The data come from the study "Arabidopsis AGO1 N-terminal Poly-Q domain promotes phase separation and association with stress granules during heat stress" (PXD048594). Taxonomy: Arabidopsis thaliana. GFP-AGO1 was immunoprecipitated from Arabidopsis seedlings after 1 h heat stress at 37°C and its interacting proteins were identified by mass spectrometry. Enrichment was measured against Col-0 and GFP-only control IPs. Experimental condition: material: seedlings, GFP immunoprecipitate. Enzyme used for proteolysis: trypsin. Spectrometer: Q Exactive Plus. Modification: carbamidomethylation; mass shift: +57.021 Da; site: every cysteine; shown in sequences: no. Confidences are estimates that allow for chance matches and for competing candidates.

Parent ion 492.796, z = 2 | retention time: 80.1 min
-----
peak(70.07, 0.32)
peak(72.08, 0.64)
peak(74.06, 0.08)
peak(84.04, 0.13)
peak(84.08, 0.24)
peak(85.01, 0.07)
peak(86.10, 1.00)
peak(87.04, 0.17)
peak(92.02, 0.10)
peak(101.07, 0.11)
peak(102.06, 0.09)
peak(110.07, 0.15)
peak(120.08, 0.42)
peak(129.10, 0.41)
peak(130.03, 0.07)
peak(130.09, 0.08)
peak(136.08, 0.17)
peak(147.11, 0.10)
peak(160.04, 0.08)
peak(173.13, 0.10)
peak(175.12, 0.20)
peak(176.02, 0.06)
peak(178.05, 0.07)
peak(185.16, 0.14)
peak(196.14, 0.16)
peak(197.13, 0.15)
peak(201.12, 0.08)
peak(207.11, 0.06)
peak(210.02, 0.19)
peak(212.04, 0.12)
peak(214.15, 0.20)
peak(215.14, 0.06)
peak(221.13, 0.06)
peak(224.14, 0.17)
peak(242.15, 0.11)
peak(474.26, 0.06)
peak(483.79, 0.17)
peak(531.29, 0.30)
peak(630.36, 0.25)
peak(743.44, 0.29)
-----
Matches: {"QLIVGGLER": "99%"}
Chemical formula: C43H77N13O13
Calculated monoisotopic mass: 983.5764 Da
Cleavages seen: 5 of 8
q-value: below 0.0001
Order not fixed by the main ion series: Q1-L2, G6-E8
Fragment assignments:
-----
peak(70.07, 0.32) "?"
peak(72.08, 0.64) "imm V"
peak(74.06, 0.08) "?"
peak(84.04, 0.13) "imm E-H2O"
peak(84.08, 0.24) "?"
peak(85.01, 0.07) "?"
peak(86.10, 1.00) "imm L/I"
peak(87.04, 0.17) "?"
peak(92.02, 0.10) "?"
peak(101.07, 0.11) "a1"
peak(102.06, 0.09) "imm E"
peak(110.07, 0.15) "?"
peak(120.08, 0.42) "?"
peak(129.10, 0.41) "?"
peak(130.03, 0.07) "?"
peak(130.09, 0.08) "?"
peak(136.08, 0.17) "?"
peak(147.11, 0.10) "?"
peak(160.04, 0.08) "?"
peak(173.13, 0.10) "?"
peak(175.12, 0.20) "y1"
peak(176.02, 0.06) "?"
peak(178.05, 0.07) "?"
peak(185.16, 0.14) "?"
peak(196.14, 0.16) "?"
peak(197.13, 0.15) "?"
peak(201.12, 0.08) "?"
peak(207.11, 0.06) "?"
peak(210.02, 0.19) "?"
peak(212.04, 0.12) "?"
peak(214.15, 0.20) "a2"
peak(215.14, 0.06) "?"
peak(221.13, 0.06) "?"
peak(224.14, 0.17) "b2-H2O"
peak(242.15, 0.11) "b2"
peak(474.26, 0.06) "y4"
peak(483.79, 0.17) "prec-H2O++"
peak(531.29, 0.30) "y5"
peak(630.36, 0.25) "y6"
peak(743.44, 0.29) "y7"
-----